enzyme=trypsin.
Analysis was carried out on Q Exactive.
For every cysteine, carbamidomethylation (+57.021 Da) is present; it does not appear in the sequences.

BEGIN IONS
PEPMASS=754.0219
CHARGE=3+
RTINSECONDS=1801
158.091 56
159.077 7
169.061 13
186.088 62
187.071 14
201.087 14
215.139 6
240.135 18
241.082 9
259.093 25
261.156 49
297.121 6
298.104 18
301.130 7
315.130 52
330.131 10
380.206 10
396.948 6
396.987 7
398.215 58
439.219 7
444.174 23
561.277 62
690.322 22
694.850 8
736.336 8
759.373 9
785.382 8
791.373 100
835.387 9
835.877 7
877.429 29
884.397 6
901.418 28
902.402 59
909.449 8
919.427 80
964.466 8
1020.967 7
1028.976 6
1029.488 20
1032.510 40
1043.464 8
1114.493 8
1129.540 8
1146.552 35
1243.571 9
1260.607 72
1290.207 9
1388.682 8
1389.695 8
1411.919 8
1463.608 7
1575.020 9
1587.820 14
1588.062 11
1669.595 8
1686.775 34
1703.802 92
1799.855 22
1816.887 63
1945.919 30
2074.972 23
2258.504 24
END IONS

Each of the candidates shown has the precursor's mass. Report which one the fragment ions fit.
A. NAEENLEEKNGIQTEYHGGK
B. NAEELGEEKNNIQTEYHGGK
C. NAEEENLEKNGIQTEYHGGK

NAEELGEEKNNIQTEYHGGK, option B.

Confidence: 99%
Fragment assignments:
791.373  y7
1703.802  y15
919.427  y8
1260.607  y11
1816.887  y16
186.088  b2
561.277  y5
902.402  y8-NH3
398.215  y4
158.091  a2
315.130  b3
261.156  y3
1032.510  y9
1146.552  y10
1686.775  y15-NH3
1945.919  y17
901.418  y8-H2O
259.093  internal-EE
444.174  b4
2074.972  y18
690.322  y6
1799.855  y16-NH3
1029.488  y18-NH3²⁺
298.104  b3-NH3
187.071  internal-GE
201.087  internal-AE
169.061  b2-NH3
330.131  internal-AEE
380.206  y4-H2O
759.373  y13²⁺
241.082  internal-EE-H2O
1243.571  y11-NH3
1389.695  y12 isotope
1114.493  b10
964.466  y17-H2O²⁺
1129.540  y10-NH3
1388.682  y12
694.850  y12²⁺
301.130  internal-YH
159.077  internal-GE-CO
297.121  b3-H2O
1028.976  b18²⁺